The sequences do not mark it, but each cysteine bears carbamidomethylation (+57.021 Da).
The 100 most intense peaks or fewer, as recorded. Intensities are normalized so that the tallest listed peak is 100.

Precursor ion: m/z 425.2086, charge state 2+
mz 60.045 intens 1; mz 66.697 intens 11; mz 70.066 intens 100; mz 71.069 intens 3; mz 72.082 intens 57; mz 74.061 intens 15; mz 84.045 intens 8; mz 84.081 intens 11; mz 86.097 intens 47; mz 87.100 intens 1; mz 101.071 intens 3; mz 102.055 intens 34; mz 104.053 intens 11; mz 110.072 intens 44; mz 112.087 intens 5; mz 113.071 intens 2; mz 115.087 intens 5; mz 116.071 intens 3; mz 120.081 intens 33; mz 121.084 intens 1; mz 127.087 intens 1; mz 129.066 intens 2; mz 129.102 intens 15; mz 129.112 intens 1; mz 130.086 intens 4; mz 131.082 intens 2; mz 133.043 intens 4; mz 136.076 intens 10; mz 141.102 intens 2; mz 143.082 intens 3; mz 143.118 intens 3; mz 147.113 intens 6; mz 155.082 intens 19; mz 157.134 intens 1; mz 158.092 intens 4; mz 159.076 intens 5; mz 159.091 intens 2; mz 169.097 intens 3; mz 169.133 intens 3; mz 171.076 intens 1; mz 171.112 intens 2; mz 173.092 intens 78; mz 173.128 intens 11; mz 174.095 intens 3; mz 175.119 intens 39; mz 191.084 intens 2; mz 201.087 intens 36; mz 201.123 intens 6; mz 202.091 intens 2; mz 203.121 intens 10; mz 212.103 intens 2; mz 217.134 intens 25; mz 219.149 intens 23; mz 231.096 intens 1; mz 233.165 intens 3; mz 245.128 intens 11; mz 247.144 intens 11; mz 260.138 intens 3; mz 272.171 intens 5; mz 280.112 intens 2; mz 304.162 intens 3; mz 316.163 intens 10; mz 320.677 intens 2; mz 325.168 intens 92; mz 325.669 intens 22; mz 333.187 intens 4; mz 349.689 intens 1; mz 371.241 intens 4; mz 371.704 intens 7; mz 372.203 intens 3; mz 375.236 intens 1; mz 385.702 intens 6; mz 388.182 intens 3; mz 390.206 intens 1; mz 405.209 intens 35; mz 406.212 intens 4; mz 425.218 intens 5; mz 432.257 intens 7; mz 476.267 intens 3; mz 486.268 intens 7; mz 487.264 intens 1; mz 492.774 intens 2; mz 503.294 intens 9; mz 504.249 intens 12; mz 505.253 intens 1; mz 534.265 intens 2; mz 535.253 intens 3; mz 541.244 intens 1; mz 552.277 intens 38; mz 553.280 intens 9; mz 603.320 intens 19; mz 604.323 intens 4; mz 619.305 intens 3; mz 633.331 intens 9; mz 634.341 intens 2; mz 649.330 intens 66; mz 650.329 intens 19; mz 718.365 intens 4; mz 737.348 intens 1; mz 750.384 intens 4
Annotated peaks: imm P at 70.066, imm P 13C at 71.069, imm T at 74.061, imm E-H2O at 84.045, imm E at 102.055, imm R-NH3 at 112.087, imm F at 120.081, imm F 13C at 121.084, imm R at 129.112, y1-NH3 at 158.092, a2 at 173.092, a2 13C at 174.095, y1 at 175.119, b2 at 201.087, b2 13C at 202.091, internal-PF-CO at 217.134, internal-TE at 231.096, internal-PF at 245.128, y2 at 304.162, y5-H2O²⁺ at 316.163, y5²⁺ at 325.168, y5²⁺ 13C at 325.669, y3-NH3 at 388.182, y3 at 405.209, y3 13C at 406.212, y4-H2O at 534.265, y4-NH3 at 535.253, y4 at 552.277, y4 13C at 553.280, y5 at 649.330, y5 13C at 650.329
Assignment: AEPFTER [0.99]
Modifications: none; Precursor error: -0.2 ppm; Matched intensity: 59%; Cleavages seen: 5 of 6; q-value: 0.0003; Protein's organism: Myxococcus xanthus; Observed mass: 848.403 Da; Order not fixed by the main ion series: A1-E2

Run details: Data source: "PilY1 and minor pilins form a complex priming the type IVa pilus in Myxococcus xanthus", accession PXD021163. The sample derives from Myxococcus xanthus DK 1622. The sample: strain: DK1622 derivative. Peptides were generated by digestion with trypsin. What were the spectra measured on? Q Exactive.